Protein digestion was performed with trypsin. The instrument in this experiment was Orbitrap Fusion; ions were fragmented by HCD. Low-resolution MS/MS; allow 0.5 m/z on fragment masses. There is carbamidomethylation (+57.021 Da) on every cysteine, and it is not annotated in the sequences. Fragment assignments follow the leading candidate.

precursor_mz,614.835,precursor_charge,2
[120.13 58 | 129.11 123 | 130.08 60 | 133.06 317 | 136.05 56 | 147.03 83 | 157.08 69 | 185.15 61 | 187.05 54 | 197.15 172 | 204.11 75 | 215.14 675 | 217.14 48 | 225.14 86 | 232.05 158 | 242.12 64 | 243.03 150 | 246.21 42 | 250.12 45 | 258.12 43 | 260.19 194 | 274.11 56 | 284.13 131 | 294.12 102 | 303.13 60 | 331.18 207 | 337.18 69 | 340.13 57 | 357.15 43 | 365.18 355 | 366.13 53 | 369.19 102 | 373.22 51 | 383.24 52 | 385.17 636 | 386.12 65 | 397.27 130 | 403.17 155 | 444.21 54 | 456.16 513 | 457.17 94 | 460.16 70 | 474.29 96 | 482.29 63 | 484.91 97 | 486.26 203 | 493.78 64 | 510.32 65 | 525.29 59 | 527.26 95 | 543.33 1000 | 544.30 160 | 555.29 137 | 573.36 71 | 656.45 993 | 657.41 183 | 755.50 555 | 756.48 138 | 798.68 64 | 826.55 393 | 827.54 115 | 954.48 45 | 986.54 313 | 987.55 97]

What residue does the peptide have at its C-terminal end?
Lysine, K.

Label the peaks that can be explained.
129.11 [y1-H2O]; 147.03 [y1]; 215.14 [a2]; 225.14 [b2-H2O]; 242.12 [y2-H2O]; 243.03 [b2]; 260.19 [y2]; 369.19 [y7-H2O++]; 385.17 [b3-H2O]; 403.17 [b3]; 456.16 [b4-H2O]; 457.17 [b4-H2O M+1]; 474.29 [b4]; 484.91 [y9-H2O++]; 486.26 [y4]; 493.78 [y9++]; 525.29 [y5-H2O]; 543.33 [y5]; 544.30 [y5 M+1]; 555.29 [b5-H2O]; 573.36 [b5]; 656.45 [y6]; 657.41 [y6 M+1]; 755.50 [y7]; 756.48 [y7 M+1]; 826.55 [y8]; 827.54 [y8 M+1]; 986.54 [y9]; 987.55 [y9 M+1]

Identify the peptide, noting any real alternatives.
EICAVLGPELK
Assignment confidence: 99%

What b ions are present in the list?
b2, b3, b4 and b5.

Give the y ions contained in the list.
y1, y2, y4, y5, y6, y7, y8 and y9.

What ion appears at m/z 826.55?
The annotation at m/z 826.55 is y8, which stands for the last 8 residues (AVLGPELK), charge 1+.

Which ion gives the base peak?
Ion y5 is the peak at m/z 543.33: the last 5 residues (GPELK), charge 1+.